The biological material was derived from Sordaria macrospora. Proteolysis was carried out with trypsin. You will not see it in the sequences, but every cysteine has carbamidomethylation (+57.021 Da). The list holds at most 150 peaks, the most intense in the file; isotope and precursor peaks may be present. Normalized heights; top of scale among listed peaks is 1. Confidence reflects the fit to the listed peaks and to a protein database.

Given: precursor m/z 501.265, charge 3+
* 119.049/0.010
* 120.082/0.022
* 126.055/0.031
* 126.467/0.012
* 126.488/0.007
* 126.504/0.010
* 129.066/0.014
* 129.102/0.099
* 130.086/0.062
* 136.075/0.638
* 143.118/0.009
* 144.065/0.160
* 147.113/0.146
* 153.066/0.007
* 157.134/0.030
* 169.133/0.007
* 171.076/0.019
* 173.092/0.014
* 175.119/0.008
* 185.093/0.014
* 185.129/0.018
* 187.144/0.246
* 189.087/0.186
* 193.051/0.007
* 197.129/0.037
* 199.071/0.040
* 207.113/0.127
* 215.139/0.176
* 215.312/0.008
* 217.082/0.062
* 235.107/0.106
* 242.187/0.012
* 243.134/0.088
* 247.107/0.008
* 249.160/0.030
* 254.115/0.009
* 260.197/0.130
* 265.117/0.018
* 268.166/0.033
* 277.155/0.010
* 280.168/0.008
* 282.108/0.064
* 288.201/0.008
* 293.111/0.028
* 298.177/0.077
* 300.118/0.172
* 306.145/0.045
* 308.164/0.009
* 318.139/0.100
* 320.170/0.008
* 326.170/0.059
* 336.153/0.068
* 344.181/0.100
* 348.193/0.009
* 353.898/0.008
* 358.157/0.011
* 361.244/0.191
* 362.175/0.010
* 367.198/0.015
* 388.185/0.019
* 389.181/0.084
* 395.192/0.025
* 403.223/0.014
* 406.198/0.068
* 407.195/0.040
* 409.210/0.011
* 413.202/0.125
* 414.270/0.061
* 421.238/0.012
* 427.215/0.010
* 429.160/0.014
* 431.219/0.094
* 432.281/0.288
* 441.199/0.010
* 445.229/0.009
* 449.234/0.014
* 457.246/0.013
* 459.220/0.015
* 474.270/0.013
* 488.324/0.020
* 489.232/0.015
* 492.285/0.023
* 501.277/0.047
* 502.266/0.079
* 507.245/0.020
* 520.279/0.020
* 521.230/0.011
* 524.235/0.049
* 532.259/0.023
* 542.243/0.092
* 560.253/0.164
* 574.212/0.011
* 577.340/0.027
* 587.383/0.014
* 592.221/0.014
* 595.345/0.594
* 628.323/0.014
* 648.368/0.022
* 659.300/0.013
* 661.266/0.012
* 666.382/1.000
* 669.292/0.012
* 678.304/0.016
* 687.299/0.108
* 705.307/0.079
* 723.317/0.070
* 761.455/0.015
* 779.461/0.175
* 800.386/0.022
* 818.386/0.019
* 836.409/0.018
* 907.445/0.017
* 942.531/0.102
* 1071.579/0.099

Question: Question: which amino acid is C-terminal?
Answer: The residue is lysine (K).

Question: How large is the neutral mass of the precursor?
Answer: The m/z less the proton mass (1.00728), all multiplied by 3, is 1500.773 Da.

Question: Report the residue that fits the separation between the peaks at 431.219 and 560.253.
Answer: The observed gap, 129.034, agrees with the residue mass of glutamate (E), 129.043.

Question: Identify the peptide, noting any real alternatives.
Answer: DTTLEYLAYATLK
How sure: almost certain, 99%
Lower-ranked matches: none in contention

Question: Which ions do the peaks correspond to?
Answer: 129.10 y(1)-H2O, 130.09 y(1)-NH3, 136.08 Y immonium, 147.11 y(1), 157.13 int(LA-CO), 173.09 int(AT), 185.13 int(LA), 187.14 int(TL-CO), 189.09 a(2), 197.13 int(TL-H2O), 199.07 b(2)-H2O, 207.11 int(AY-CO), 215.14 int(TL), 217.08 b(2), 235.11 int(AY), 242.19 y(2)-H2O, 243.13 int(LE), 249.16 int(YL-CO), 260.20 y(2), 265.12 int(EY-CO), 277.16 int(YL), 293.11 int(EY), 298.18 y(5)++, 300.12 b(3)-H2O, 306.15 int(AYA), 326.17 int(TLE-H2O), 336.15 int(YAT), 344.18 int(TLE), 348.19 int(YLA), 361.24 y(3), 388.19 int(LEY-H2O), 406.20 int(LEY), 407.20 int(AYAT), 413.20 b(4)-H2O, 414.27 y(4)-H2O, 431.22 b(4), 432.28 y(4), 445.23 int(TTLE), 507.25 int(TLEY), 532.26 a(5), 542.24 b(5)-H2O, 560.25 b(5), 577.34 y(5)-H2O, 595.35 y(5), 648.37 y(6)-H2O, 666.38 y(6), 705.31 b(6)-H2O, 723.32 b(6), 761.46 y(7)-H2O, 779.46 y(7), 818.39 b(7)-H2O, 836.41 b(7), 907.45 b(8), 942.53 y(8), 1071.58 y(9)